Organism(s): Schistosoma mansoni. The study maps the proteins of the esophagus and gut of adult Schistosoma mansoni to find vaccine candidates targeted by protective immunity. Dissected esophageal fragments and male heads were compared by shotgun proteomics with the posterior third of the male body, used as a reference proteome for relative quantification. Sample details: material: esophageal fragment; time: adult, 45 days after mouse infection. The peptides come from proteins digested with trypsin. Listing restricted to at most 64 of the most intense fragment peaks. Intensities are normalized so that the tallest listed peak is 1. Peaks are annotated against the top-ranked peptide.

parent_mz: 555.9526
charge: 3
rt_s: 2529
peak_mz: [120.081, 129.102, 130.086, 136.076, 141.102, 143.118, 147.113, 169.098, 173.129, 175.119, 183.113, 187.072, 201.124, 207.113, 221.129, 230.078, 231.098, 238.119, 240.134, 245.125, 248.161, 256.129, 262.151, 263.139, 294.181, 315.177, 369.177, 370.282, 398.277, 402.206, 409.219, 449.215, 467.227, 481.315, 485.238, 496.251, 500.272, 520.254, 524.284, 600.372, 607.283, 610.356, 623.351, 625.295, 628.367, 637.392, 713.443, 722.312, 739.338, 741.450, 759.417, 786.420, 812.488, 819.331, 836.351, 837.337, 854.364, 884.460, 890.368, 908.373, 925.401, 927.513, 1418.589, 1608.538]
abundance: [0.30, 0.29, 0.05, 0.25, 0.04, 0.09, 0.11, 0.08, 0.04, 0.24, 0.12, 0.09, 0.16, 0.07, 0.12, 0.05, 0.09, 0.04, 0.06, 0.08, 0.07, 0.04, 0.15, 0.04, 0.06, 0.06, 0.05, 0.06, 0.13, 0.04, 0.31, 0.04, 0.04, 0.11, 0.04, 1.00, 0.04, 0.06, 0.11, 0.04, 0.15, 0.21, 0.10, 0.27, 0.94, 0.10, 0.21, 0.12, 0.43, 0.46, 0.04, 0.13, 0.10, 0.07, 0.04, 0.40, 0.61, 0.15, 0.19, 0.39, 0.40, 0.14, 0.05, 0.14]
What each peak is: y4 at 496.251; b6 at 628.367; y7 at 854.364; b7 at 741.450; y6 at 739.338; y8 at 925.401; y7-NH3 at 837.337; y8-NH3 at 908.373; y3 at 409.219; Imm-F at 120.081; y5 at 625.295; y1 at 175.119; b6-H2O at 610.356; internal VT at 201.124; y2 at 262.151; y5-H2O at 607.283; b9 at 927.513; b4 at 398.277; internal VT-H2O at 183.113; y6-NH3 at 722.312; b5-H2O at 481.315; b8 at 812.488; internal TE at 231.098; internal AD at 187.072; y2-NH3 at 245.125; a4 at 370.282; internal DN at 230.078; a6 at 600.372; b3-H2O²⁺ at 141.102; internal VT-CO at 173.129; y7-H2O at 836.351
Hits: {"KLGVTEIADNESFSR": "99%"}
Modified residues: none
Elemental formula: C71H116N20O26
Cleavages seen: 10 of 14
Protein's organism: Schistosoma mansoni
Observed mass: 1664.836 Da
Residues the ladder does not order: K1-V4, T5-E6